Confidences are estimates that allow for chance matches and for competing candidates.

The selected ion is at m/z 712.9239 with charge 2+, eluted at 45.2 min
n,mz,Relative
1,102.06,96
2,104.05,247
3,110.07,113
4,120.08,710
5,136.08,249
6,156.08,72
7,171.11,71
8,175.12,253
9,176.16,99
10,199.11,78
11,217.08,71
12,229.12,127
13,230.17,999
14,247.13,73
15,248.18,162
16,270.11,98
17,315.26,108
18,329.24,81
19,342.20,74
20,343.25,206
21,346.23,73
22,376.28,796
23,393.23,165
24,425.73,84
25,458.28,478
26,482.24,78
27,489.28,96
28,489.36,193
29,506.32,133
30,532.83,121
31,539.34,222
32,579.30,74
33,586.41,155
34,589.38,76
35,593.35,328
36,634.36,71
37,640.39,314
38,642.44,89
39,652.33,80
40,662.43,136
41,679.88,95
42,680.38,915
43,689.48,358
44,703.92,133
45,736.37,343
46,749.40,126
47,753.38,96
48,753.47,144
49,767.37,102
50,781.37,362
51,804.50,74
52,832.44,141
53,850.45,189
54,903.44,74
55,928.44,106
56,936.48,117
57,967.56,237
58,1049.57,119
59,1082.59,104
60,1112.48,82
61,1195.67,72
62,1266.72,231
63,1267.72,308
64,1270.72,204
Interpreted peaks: whole tag (230.17), y1 (376.28), b2 (458.28), y4 (689.48), b4 (736.37), a3 (593.35), immonium Y (136.08), y6 (967.56), b1 (343.25), y2 (489.36), precursor-H2O 2+ (703.92), b7 (1049.57), b6 (936.48), a1 (315.26), y7 (1082.59), y5 (804.50)
Proposed peptide: (tmt)-LDYN(deam)SLLK(tmt)
Estimated confidence: high, 99%
Modified residues: a TMT 6/10/11-plex tag on the N-terminus, deamidation on N4 and a TMT 6/10/11-plex tag on K8
Error: +0.3 ppm
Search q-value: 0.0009
Precursor neutral mass: 1423.833 Da

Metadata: Material from Oceanidesulfovibrio marinus was analysed. Conditions of this sample: run type: fraction series; strain: CS1; material: cells. Protein cleavage by trypsin. Fragmentation by HCD; spectra measured on Q Exactive Plus.